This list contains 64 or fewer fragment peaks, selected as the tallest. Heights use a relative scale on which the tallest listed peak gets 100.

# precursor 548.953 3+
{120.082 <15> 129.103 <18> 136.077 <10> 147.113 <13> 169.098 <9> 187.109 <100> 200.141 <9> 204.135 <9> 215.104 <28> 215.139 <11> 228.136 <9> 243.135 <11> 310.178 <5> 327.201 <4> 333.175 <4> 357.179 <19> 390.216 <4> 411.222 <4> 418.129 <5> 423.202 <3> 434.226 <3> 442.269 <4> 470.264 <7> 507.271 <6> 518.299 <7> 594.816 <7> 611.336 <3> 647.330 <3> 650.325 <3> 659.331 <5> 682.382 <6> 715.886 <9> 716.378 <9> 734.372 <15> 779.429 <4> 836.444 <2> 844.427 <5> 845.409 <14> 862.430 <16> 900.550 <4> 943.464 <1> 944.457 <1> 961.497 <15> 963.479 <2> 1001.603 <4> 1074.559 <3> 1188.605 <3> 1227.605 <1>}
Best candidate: DVLENLVQSEGKEGK, high
Modified residues: none
Formula: C69H117N19O27
Monoisotopic mass: 1643.8366 Da
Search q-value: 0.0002
Neutral mass: 1643.837 Da
Residues whose order the peaks leave open: D1-V2, G11-K12
Peak identities: 129.10 y1-H2O+, 147.11 y1+, 187.11 a2+, 200.14 int(NL-CO), 204.14 y2+, 215.10 b2+, 215.14 int(LE-CO), 228.14 int(NL), 243.14 int(LE), 310.18 b3-H2O+, 327.20 int(NLV), 333.18 y3+, 357.18 int(LEN), 423.20 y8-NH3++, 470.26 int(LENL), 518.30 y5+, 594.82 y11++, 647.33 y6+, 650.33 y12-H2O++, 659.33 y12++, 715.89 y13++, 734.37 y7+, 844.43 y8-H2O+, 845.41 y8-NH3+, 862.43 y8+, 944.46 y9-NH3+, 961.50 y9+, 1074.56 y10+, 1188.61 y11+

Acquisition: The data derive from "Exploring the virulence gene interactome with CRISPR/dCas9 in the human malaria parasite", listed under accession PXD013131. Sample source (organism): Plasmodium falciparum 3D7. Sample conditions: strain: 3D7. The proteins were cleaved with trypsin. Fragmentation was carried out by HCD, with Q Exactive HF-X as the instrument.